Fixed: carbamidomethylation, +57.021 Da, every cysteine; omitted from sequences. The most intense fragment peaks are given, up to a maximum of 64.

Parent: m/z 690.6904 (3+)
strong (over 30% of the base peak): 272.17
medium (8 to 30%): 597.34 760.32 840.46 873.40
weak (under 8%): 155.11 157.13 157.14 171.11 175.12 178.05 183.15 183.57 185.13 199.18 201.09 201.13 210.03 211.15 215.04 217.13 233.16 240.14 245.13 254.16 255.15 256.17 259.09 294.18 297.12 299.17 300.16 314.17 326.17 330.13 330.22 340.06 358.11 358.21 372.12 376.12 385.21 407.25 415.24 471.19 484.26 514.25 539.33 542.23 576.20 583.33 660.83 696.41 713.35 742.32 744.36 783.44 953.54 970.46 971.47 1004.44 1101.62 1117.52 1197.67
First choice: ALAEEMDIPFLGSVPLDPR
Confidence: firm
Other possibilities: none found
Modified residues: none | Backbone bonds with an ion: 14 of 18 | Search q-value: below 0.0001 | Protein match: Cytosolic Fe-S cluster assembly factor NBP35 (NBP35, Q4HZ34) | Observed mass: 2069.049 Da
Labelled peaks:
ion	m/z
a2	157.13
internal LG	171.11
y1	175.12
internal IP-CO	183.15
b2	185.13
internal AE	201.09
internal IP	211.15
internal PF-CO	217.13
internal PF	245.13
y2-H2O	254.16
y2-NH3	255.15
b3	256.17
internal EE	259.09
y2	272.17
y5^2	299.17
internal LAE	314.17
internal DIP	326.17
internal AEE	330.13
internal EMD-H2O	358.11
internal IPF	358.21
internal EMD	376.12
b4	385.21
b5	514.25
y5	597.34
y6	696.41
b7-H2O	742.32
b7	760.32
y7	783.44
y8	840.46
b8	873.40
y9	953.54
b9	970.46
b10	1117.52
y11	1197.67

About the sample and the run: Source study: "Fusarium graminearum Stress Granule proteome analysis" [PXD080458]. The sample derives from Fusarium graminearum. The sample: extract: stress granule-enriched fraction. Peptides were produced with trypsin as the protease. Which instrument? Q Exactive.